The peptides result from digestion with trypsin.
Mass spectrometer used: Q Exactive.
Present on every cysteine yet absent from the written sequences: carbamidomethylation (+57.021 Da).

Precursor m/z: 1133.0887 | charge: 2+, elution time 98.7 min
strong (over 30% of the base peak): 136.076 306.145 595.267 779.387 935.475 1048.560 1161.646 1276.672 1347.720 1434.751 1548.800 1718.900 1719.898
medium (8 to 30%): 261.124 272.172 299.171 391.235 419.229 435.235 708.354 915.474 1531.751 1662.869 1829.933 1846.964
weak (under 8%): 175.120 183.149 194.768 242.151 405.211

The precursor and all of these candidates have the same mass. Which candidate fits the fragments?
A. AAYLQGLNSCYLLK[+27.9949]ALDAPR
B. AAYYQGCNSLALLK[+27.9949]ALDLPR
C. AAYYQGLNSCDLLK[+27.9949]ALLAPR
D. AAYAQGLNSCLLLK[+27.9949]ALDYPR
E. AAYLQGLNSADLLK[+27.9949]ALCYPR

Answer: E

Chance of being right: 0.90
Peak assignments: 175.12: y_1 | 272.17: y_2 | 435.24: y_3 | 595.27: y_4 | 708.35: y_5 | 779.39: y_6 | 935.48: y_7 | 1048.56: y_8 | 1161.65: y_9 | 1276.67: y_10 | 1347.72: y_11 | 1434.75: y_12 | 1548.80: y_13 | 1718.90: y_15 | 1846.96: y_16 | 306.15: b_3 | 419.23: b_4 | 1531.75: y_13-NH3 | 1829.93: y_16-NH3 | 915.47: y_16-NH3^2+ | 391.24: a_4 | 242.15: int. LQ | 261.12: int. YP | 299.17: int. LQG | 405.21: int. YLQ | 136.08: immonium Y | 1719.90: y_15 isotope